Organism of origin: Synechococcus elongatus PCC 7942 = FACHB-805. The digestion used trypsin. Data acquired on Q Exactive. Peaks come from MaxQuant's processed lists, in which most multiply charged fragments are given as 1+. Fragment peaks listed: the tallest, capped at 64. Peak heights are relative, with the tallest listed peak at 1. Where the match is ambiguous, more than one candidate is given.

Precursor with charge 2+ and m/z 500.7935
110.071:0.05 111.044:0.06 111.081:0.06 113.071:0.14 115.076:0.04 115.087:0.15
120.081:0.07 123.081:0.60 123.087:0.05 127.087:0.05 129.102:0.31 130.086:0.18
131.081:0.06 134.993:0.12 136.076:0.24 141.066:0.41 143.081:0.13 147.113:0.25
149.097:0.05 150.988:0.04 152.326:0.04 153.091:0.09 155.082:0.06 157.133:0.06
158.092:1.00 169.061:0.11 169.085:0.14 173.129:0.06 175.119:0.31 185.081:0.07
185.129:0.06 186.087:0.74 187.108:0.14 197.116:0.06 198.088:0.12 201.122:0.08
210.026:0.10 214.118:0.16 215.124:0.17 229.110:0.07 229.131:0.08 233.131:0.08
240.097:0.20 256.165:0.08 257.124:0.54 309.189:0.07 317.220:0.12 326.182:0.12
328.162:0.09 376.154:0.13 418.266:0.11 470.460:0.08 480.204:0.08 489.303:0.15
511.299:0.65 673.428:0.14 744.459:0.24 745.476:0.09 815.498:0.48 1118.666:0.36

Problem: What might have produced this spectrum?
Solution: NAAAIAATGLK, almost certain

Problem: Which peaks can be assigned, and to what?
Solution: y1 = 147.113 | y3 = 317.220 | y4 = 418.266 | y5 = 489.303 | y7 = 673.428 | y8 = 744.459 | y9 = 815.498 | b2 = 186.087 | b3 = 257.124 | b4 = 328.162 | y1-H2O = 129.102 | y1-NH3 = 130.086 | b2-NH3 = 169.061 | b3-NH3 = 240.097 | a2 = 158.092 | a3 = 229.131 | internal-AA-CO = 115.087 | internal-AA = 143.081 | internal-AI-CO = 157.133 | internal-AI = 185.129 | internal-AAA = 214.118 | internal-AAI = 256.165

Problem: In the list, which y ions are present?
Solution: y1, y3, y4, y5, y7, y8 and y9.

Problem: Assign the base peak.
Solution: m/z 158.092 is due to a2, that is, the first 2 residues (NA), charge 1+, minus CO.